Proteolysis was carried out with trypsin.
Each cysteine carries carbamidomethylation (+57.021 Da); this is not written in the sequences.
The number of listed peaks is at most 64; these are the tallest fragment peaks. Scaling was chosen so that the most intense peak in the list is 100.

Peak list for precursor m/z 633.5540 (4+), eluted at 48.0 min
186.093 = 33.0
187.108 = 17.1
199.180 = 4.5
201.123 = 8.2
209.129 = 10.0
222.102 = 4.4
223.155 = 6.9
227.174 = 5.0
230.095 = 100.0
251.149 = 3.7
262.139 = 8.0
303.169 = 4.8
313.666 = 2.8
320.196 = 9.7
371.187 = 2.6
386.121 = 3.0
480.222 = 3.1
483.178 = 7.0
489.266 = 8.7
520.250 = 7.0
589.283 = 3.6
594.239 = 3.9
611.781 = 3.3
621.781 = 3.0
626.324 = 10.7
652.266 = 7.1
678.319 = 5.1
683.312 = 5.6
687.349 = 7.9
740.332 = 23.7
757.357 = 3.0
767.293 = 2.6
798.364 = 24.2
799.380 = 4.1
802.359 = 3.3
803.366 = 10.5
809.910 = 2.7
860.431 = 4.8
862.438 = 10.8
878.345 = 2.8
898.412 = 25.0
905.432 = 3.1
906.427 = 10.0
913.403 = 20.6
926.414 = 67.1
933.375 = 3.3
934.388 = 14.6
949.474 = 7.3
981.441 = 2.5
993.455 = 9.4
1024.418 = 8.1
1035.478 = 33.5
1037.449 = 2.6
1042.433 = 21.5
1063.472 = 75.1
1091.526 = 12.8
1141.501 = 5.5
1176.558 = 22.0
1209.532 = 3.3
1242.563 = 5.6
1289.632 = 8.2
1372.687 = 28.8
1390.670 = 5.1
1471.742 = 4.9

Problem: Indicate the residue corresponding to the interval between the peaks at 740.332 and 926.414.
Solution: The spacing comes out at 186.082. That corresponds to tryptophan (W), residue mass 186.079.

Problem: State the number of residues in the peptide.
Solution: Residues: 21.

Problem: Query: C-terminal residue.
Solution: That is lysine (K).

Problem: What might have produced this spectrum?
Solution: RYEAYGWHILTVEDGDHNLDK 0.99

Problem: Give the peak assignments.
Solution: int. IL-CO at 199.180, int. TV at 201.123, int. HI-CO at 223.155, int. IL at 227.174, int. HI at 251.149, y2 at 262.139, y5++ at 313.666, int. DHNL at 480.222, y4 at 489.266, b4 at 520.250, y11++ at 621.781, y5 at 626.324, y12++ at 678.319, b5 at 683.312, b6 at 740.332, b19+++ at 757.357, y7 at 798.364, b13++ at 809.910, y8 at 913.403, b7 at 926.414, y9-H2O at 1024.418, a8 at 1035.478, y9 at 1042.433, b8 at 1063.472, y10 at 1141.501, b9 at 1176.558, y11 at 1242.563, b10 at 1289.632, b11-H2O at 1372.687, b11 at 1390.670, b12-H2O at 1471.742